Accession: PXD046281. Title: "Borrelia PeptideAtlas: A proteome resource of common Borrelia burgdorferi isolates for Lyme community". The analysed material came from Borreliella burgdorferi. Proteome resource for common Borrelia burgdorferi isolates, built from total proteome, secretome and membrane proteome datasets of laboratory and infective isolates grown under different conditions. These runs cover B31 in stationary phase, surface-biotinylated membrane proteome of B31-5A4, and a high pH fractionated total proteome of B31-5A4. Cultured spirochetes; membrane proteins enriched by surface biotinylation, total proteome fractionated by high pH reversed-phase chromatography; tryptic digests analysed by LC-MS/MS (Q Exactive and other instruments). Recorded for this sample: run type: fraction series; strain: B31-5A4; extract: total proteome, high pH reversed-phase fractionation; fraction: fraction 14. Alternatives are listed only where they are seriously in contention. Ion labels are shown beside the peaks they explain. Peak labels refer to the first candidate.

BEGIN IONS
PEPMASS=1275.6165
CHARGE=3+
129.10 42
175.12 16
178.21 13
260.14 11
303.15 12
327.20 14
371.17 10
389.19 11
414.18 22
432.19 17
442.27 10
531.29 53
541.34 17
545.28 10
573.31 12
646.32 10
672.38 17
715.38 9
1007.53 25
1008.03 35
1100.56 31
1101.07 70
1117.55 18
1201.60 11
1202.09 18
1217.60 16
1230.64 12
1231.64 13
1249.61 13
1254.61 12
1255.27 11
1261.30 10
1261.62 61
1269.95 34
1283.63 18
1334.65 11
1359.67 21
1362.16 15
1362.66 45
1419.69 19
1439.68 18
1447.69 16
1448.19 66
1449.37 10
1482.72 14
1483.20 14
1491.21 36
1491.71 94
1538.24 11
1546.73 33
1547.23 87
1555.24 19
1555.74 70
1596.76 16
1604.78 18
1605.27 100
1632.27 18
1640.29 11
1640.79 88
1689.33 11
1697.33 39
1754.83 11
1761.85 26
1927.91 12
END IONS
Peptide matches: no peptide assigned
Precursor neutral mass: 3823.828 Da